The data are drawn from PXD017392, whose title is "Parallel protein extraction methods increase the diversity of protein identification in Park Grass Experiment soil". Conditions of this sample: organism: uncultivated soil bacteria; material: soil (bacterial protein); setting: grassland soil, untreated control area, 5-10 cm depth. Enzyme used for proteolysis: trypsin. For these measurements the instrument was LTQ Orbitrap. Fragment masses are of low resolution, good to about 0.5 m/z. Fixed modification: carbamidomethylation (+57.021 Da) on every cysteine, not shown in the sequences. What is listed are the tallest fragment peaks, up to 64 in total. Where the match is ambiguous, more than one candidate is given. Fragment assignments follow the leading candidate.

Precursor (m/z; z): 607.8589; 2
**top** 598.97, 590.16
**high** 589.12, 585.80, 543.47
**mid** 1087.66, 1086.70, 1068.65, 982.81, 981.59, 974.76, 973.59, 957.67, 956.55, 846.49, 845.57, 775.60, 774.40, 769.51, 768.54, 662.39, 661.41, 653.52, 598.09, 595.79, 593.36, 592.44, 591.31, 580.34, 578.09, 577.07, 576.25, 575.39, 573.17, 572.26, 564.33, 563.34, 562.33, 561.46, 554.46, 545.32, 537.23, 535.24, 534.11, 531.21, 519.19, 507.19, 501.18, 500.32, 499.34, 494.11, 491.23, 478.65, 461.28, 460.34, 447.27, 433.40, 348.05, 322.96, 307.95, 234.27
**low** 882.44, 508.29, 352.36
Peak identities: 234.27 = y2 | 352.36 = b3-18 | 447.27 = y4 | 545.32 = y5-17 | 554.46 = b5 | 562.33 = y5 | 598.97 = precursor-18^2+ | 653.52 = b6 | 661.41 = y6 | 662.39 = y6 13C | 768.54 = b7 | 769.51 = b7 13C | 774.40 = y7 | 845.57 = y8 | 846.49 = y8 13C | 882.44 = b8 | 956.55 = y9-17 | 957.67 = y9-17 13C | 973.59 = y9 | 974.76 = y9 13C | 981.59 = b9 | 1086.70 = y10 | 1087.66 = y10 13C
Possible peptides: {"KLQALVDNVSK": "very strong, 99%"}
Mods: none
Theoretical neutral mass: 1213.7030 Da
Intensity explained: 41%
Cleavages seen: 9 of 10
Order not fixed by the main ion series: S10-K11